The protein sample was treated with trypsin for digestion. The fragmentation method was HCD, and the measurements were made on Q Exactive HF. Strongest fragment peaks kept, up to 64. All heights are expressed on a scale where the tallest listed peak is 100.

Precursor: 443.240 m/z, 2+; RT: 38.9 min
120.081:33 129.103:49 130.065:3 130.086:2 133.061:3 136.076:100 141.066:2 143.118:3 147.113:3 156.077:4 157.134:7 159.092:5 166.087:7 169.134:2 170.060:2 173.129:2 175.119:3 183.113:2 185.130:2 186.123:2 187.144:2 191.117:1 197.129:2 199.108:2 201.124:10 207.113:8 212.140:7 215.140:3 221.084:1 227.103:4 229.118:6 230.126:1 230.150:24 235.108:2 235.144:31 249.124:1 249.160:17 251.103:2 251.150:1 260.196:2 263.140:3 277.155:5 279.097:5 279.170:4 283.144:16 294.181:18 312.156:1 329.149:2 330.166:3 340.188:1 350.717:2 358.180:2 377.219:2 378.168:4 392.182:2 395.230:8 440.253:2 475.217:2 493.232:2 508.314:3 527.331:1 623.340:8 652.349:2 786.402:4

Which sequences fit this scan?
VYDLTKF, 99%

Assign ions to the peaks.
Imm-F 120.081 | Imm-Y 136.076 | y1+ 166.087 | internal LT-CO 187.144 | internal LT-H2O 197.129 | internal DL-CO 201.124 | internal TK-H2O 212.140 | internal LT 215.140 | internal DL 229.118 | internal TK 230.150 | a2+ 235.144 | internal YD-CO 251.103 | b2+ 263.140 | y2-NH3+ 277.155 | internal YD 279.097 | y2+ 294.181 | internal DLT-H2O 312.156 | internal DLT 330.166 | y3-H2O+ 377.219 | b3+ 378.168 | internal YDL 392.182 | y3+ 395.230 | internal YDLT 493.232 | y4+ 508.314 | y5+ 623.340 | y6+ 786.402

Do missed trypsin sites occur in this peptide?
1 skipped, after K6.